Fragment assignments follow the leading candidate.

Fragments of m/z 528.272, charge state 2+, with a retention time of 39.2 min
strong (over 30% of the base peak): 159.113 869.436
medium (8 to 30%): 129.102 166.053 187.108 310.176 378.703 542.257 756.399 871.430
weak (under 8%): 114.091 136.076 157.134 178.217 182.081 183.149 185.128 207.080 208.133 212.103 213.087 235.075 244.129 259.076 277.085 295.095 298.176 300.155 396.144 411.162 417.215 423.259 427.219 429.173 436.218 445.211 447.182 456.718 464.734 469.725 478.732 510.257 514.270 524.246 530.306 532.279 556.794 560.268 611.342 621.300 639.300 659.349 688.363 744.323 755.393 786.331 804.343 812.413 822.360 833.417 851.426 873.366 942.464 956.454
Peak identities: [(182.081, "y_1"), (310.176, "y_2"), (423.259, "y_3"), (611.342, "y_5"), (755.393, "y_7"), (812.413, "y_8"), (869.436, "y_9"), (187.108, "b_2"), (244.129, "b_3"), (851.426, "y_9-H2O"), (159.113, "a_2"), (136.076, "imm(Y)")]
Plausible peptides:
* SVGGGSSTIKY (0.99)
PTMs: none
Calculated mass: 1054.5295 Da
Share of listed intensity explained: 53%
Bond coverage: 7 of 10
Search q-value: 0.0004
Likely interfering peptide: LADPENRQL/2 at m/z 528.28, with b_2 185.128, b_3 300.155, y_4 530.306, y_5 659.349, y_6 756.399, y_7 871.430, y_8 942.464

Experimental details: The biological material was derived from Homo sapiens. Recorded for this sample: extract: HLA-I bound peptides (immunoprecipitation). No protease was added before measurement. Mass spectrometer Orbitrap Fusion Lumos, fragmentation HCD.